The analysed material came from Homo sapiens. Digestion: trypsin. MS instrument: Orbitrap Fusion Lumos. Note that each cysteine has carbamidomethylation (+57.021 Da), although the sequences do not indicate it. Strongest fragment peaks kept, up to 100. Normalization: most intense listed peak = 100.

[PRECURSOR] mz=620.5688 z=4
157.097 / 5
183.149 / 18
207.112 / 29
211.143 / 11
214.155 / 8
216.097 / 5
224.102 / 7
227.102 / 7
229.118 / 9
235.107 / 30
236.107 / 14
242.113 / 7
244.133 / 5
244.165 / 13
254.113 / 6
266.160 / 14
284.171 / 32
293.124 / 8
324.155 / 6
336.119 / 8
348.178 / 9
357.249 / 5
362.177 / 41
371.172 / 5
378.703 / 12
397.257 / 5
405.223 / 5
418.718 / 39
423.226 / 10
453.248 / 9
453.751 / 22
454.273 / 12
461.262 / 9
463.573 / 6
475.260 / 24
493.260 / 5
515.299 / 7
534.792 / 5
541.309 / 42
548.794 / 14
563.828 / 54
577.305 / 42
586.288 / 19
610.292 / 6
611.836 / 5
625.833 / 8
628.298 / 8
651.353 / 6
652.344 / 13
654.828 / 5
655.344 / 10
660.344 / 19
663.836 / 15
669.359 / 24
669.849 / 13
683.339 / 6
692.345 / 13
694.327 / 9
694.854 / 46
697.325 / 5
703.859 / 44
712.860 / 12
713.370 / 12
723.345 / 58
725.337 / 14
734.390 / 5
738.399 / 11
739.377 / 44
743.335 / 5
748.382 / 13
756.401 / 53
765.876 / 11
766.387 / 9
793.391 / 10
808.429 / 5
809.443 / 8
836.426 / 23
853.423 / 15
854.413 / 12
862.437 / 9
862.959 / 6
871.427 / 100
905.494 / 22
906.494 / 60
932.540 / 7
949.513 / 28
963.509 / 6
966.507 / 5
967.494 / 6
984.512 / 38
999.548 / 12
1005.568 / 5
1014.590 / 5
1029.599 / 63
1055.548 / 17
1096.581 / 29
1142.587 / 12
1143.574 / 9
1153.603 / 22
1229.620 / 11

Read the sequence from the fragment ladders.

With a charge of 4+, the precursor at m/z 620.5688 amounts to 2478.246 Da as a neutral molecule.

The y-ion series, read from the C-terminus, with a start of 19.018 (water plus a proton):
y2 284.171: +265.153 = a gap consistent with H + K
y3 397.257: +113.086 = L/I
y4 454.273: +57.016 = G
y5 541.309: +87.036 = S
y7 756.401: +215.092 = a gap consistent with N + T, or Q + S
y8 871.427: +115.026 = D
y9 984.512: +113.085 = L/I
y10 1055.548: +71.036 = A
y11 1142.587: +87.039 = S
y12 1229.620: +87.033 = S
Last y ion to whole peptide (MH+): 1249.63 = a gap (residues unknown)

Starting from a proton (1.007), the b series reads from the N-terminus:
b 324.155: +323.148 = a gap consistent with H + W
b 423.226: +99.071 = V
b 586.288: +163.062 = Y
b 723.345: +137.057 = H
b 836.426: +113.081 = L/I
b 949.513: +113.087 = L/I
b 1096.581: +147.068 = F
b 1153.603: +57.022 = G

b 1153.603 plus y 1229.620 differs from the neutral mass plus two protons by 97.04 = P

Result: <323.148>VYHLLFGPSSALD<215.092>SGL<265.153>, incomplete where a mass is shown. I and L are not distinguished.

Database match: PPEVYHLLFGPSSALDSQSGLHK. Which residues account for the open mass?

Gap 323.148 -> PPE (323.148)
Gap 215.092 -> SQ (215.091)
Gap 265.153 -> HK (265.154)
The peptide's calculated mass is 2478.254 Da.

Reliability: almost certain, 99%
Marked peaks: 871.427 (y8), 723.345 (b6), 756.401 (y7), 703.859 (b13-H2O++), 739.377 (y7-NH3), 577.305 (b10++), 541.309 (y5), 362.177 (b6++), 418.718 (b7++), 984.512 (y9), 284.171 (y2), 1096.581 (b9), 949.513 (b8), 475.260 (b8++), 836.426 (b7), 1153.603 (b10), 586.288 (b5), 660.344 (b12-H2O++), 1055.548 (y10), 663.836 (y13++), 853.423 (y8-H2O), 548.794 (b9++), 266.160 (y2-H2O), 748.382 (b14++), 652.344 (y6-NH3), 692.345 (y14++), 454.273 (y4), 378.703 (y7++), 712.860 (b13++), 1142.587 (y11), 765.876 (y15++), 1229.620 (y12), 423.226 (b4), 862.437 (b16++), 229.118 (int EV), 625.833 (b11++), 227.102 (int PE), 224.102 (int GPS-H2O), 242.113 (int GPS), 651.353 (y6-H2O), 324.155 (b3), 683.339 (y14-H2O++), 808.429 (a7), 397.257 (y3), 654.828 (y13-H2O++), 966.507 (y9-H2O), 216.097 (int SQ)